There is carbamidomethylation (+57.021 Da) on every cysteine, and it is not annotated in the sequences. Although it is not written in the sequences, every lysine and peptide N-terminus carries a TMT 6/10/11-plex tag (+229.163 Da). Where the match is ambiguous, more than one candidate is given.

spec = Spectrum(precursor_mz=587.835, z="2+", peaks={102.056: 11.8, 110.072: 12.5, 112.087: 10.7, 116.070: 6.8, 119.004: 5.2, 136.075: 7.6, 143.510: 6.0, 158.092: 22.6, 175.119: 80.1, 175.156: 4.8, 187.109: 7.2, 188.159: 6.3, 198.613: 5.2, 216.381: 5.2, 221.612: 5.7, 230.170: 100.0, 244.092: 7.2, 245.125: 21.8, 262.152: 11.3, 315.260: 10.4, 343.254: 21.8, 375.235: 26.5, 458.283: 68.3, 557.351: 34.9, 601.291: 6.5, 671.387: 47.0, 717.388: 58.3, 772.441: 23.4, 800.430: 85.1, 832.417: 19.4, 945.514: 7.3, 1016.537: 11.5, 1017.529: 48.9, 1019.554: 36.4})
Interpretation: IDVNEISR (99%)
Mods: only the fixed ones; Molecular formula: C47[13C]4H88N13[15N]O17; Monoisotopic mass: 1173.6556 Da; Explained intensity: 79%; Backbone bonds with an ion: 7 of 7; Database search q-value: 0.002; From protein: AarF domain-containing protein kinase 1 (ADCK1, Q86TW2); Taxon: Homo sapiens; Precursor neutral mass: 1173.655 Da
Identified fragments:
230.170: cleaved tag
800.430: b5
175.119: y1
458.283: b2
717.388: y6
671.387: b4
557.351: b3
375.235: y3
772.441: a5
158.092: y1-NH3
343.254: b1
245.125: y2-NH3
832.417: y7
102.056: immonium E
262.152: y2
112.087: immonium R-NH3
315.260: a1
244.092: int. NE
601.291: y5-NH3

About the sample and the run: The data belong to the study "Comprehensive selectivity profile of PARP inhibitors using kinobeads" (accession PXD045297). Organism(s): Homo sapiens. The sample: material: lysate mix of HEK293, K-562, HepG2 cells and placenta; method: kinobeads pull-down, TMT labelled. Digestion of the proteins employed trypsin.